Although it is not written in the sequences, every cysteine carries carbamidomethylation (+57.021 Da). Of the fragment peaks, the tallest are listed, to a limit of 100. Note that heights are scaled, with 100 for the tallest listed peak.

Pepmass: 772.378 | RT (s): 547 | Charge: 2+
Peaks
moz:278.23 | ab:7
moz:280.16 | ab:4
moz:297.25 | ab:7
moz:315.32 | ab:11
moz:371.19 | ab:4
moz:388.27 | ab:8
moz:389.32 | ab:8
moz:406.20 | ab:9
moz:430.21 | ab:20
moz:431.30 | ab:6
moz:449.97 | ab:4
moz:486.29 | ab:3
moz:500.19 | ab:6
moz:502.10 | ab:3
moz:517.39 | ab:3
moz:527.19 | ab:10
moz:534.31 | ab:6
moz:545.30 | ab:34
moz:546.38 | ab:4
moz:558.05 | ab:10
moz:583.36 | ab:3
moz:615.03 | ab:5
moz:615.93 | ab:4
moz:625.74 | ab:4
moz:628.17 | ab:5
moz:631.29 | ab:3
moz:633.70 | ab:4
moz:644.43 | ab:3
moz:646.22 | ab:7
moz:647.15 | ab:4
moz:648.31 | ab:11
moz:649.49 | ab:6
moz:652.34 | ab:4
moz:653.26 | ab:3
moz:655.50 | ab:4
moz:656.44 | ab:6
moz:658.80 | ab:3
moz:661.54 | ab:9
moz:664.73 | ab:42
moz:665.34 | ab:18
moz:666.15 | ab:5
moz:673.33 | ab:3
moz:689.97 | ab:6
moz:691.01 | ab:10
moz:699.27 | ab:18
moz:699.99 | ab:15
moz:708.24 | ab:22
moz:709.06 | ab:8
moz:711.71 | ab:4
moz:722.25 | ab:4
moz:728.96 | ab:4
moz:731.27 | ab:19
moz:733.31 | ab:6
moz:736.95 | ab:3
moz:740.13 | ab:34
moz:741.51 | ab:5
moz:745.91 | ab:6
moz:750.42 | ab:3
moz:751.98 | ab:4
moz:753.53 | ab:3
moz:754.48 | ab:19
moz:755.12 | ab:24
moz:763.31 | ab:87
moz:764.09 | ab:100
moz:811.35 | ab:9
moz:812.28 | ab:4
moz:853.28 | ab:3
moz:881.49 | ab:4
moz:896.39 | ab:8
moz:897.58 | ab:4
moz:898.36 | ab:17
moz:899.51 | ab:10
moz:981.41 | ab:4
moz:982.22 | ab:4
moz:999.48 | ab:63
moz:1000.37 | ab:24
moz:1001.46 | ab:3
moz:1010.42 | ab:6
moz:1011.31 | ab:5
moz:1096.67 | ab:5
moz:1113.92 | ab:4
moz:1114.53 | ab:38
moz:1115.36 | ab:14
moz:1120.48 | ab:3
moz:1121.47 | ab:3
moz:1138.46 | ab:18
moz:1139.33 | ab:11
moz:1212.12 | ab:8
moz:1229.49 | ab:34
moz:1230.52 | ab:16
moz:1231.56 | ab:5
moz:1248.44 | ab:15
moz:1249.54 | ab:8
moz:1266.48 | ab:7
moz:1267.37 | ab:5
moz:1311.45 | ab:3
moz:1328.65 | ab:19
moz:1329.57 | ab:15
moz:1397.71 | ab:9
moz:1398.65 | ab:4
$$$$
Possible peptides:
1. SKVDDTSYNKQMK	99%
PTMs: none; Chemical formula: C64H106N18O24S; Calculated mass: 1542.7348 Da; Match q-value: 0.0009; Order not fixed by the main ion series: S1-K2
Labelled peaks: 278.23 = y2, 297.25 = b3-18, 315.32 = b3, 388.27 = y3-18, 406.20 = y3, 430.21 = b4, 431.30 = b4+i, 500.19 = y8^2, 527.19 = b5-18, 534.31 = y4, 545.30 = b5, 546.38 = b5+i, 558.05 = y9^2, 631.29 = y5-17, 646.22 = b6, 647.15 = b6+i, 648.31 = y5, 649.49 = y5+i, 664.73 = y11^2, 699.27 = b12^2, 733.31 = b7, 763.31 = precursor-18^2, 811.35 = y6, 812.28 = y6+i, 881.49 = y7-17, 896.39 = b8, 897.58 = b8+i, 898.36 = y7, 899.51 = y7+i, 981.41 = y8-18, 999.48 = y8, 1000.37 = y8+i, 1010.42 = b9, 1011.31 = b9+i, 1114.53 = y9, 1115.36 = y9+i, 1120.48 = b10-18, 1138.46 = b10, 1139.33 = b10+i, 1229.49 = y10, 1230.52 = y10+i, 1328.65 = y11, 1329.57 = y11+i, 1397.71 = b12, 1398.65 = b12+i

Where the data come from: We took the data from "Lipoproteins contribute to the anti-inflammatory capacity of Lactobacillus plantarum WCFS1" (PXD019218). Organism of origin: Lactiplantibacillus plantarum WCFS1. Sample conditions: strain: WCFS1; material: culture supernatant proteins; medium: chemically defined medium; extract: TCA precipitation, SDS-PAGE gel slices; genotype: lgt deletion mutant; fraction: gel slice 5. The digesting enzyme was trypsin. MS instrument: LTQ Orbitrap | fragmentation: CID. Expect fragment mass errors of up to 0.5 m/z.